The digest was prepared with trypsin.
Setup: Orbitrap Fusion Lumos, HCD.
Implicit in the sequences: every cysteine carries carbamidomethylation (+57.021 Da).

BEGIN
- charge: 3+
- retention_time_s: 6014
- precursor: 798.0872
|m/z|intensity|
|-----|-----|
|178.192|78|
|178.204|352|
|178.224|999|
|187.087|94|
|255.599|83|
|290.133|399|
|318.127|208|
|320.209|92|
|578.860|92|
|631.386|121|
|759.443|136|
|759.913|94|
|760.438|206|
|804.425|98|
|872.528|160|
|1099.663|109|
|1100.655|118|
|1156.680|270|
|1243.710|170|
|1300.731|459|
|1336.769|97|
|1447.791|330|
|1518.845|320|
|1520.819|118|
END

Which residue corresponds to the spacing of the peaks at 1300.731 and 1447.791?
Observed difference: 147.060. Matching residue: phenylalanine (F). Residue mass: 147.068.

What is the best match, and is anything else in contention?
MWSIENIAFGSGGGLLQK[+114.0429]LTR
Probability correct: 99%

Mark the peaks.
y12 1300.73, a2 290.13, y13 1447.79, y14 1518.85, y10 1156.68, b2 318.13, y11 1243.71, y6 872.53, y5 759.44, y4 631.39, y9 1099.66, y14++ 759.91

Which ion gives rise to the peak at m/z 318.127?
Ion: b2. m/z: 318.127. Corresponds to the first 2 residues (MW), charge 1+.

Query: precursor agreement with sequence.
Against the calculated m/z of 798.0862, the error is +1.2 ppm.

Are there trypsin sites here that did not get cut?
The peptide contains none.

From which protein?
Nicotinamide phosphoribosyltransferase (NAMPT, P43490), residues 372 to 392.